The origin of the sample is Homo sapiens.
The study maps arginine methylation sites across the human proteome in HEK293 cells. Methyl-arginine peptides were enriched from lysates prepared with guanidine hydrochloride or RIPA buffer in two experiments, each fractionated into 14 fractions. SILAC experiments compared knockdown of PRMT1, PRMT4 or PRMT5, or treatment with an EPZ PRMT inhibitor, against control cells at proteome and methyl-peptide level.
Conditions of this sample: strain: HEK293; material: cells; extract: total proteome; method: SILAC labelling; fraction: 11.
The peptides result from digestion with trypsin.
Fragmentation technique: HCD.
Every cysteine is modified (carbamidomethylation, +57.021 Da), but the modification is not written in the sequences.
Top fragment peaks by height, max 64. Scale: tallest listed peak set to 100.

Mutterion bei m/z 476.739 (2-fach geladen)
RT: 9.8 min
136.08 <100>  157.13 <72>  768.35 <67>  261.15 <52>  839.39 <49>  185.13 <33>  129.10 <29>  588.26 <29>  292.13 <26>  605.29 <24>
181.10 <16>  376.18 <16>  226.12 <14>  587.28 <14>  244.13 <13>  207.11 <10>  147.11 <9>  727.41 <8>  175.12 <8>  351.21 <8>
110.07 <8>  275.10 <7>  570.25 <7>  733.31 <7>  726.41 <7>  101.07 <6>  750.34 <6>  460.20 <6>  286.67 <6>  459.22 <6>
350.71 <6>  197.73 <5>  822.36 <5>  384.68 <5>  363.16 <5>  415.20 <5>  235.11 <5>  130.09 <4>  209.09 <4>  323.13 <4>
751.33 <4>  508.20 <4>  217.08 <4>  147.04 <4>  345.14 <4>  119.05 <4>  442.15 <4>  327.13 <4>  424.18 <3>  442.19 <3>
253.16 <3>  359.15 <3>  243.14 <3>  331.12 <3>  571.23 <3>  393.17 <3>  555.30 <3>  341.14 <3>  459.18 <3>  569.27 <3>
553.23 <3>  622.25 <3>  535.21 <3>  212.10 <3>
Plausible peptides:
1. LAYQTDNK [99%]
Modified residues: none | Share of listed intensity explained: 79% | Bond coverage: 6 of 7 | From protein: Tetratricopeptide repeat protein 19, mitochondrial (TTC19, Q6DKK2) | Protein's organism: Homo sapiens | Neutral mass: 951.463 Da | Order taken from the database: Q4-T5
Fragment assignments: 136.08 is imm(Y), 157.13 is a2, 768.35 is y6, 261.15 is y2, 839.39 is y7, 185.13 is b2, 129.10 is y1-H2O, 588.26 is y5-NH3, 292.13 is int. YQ, 605.29 is y5, 376.18 is y3, 587.28 is y5-H2O, 244.13 is y2-NH3, 207.11 is int. AY-CO, 147.11 is y1, 101.07 is imm(Q), 750.34 is y6-H2O, 460.20 is y4-NH3, 459.22 is b4-NH3, 822.36 is y7-NH3, 384.68 is y6^2, 363.16 is int. AYQ, 235.11 is int. AY, 130.09 is y1-NH3, 751.33 is y6-NH3, 508.20 is int. YQTD, 217.08 is int. TD, 345.14 is int. QTD, 327.13 is int. QTD-H2O, 359.15 is y3-NH3, 243.14 is y2-H2O, 331.12 is int. TDN, 393.17 is int. YQT, 459.18 is int. QTDN